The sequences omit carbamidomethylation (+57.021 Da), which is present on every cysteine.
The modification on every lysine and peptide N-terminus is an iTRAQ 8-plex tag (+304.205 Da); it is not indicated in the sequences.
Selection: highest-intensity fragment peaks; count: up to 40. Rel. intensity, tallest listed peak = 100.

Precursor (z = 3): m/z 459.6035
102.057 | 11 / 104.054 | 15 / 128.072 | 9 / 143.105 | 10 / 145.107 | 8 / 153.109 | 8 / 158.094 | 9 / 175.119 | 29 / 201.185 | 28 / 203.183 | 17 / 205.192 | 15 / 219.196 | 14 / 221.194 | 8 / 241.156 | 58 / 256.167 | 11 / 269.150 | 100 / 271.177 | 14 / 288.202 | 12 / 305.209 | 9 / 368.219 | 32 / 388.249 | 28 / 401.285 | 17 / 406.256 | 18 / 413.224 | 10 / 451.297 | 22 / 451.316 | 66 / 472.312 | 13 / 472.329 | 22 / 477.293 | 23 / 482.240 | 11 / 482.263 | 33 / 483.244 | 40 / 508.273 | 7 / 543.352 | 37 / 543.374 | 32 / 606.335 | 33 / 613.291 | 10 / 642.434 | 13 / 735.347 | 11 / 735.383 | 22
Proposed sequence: TAEEVAALIR
Estimated confidence: 99%
Modified residues: only the fixed ones; Intensity explained: 30%; Bonds covered: 9 of 9; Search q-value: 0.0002; Source protein: MPN domain-containing protein (PRPF8, A0ABI8AJX8); Position in protein: 1876-1885; Taxon: Felis catus; Measured neutral mass: 1375.789 Da
Explained peaks: 158.094 = y1-NH3 | 175.119 = y1 | 256.167 = int AAL | 271.177 = y2-NH3 | 288.202 = y2 | 305.209 = tag ion | 401.285 = y3 | 406.256 = b1 | 472.329 = y4 | 477.293 = b2 | 543.352 = y5 | 606.335 = b3 | 642.434 = y6 | 735.383 = b4

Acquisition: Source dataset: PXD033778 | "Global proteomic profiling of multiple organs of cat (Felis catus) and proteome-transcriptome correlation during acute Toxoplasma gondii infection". Organism: Felis catus. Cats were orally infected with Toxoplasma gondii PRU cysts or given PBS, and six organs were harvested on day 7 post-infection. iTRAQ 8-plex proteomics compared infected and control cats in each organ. Sample details: time: 7 days post-infection. Enzyme: trypsin. What were the spectra measured on? TripleTOF 5600.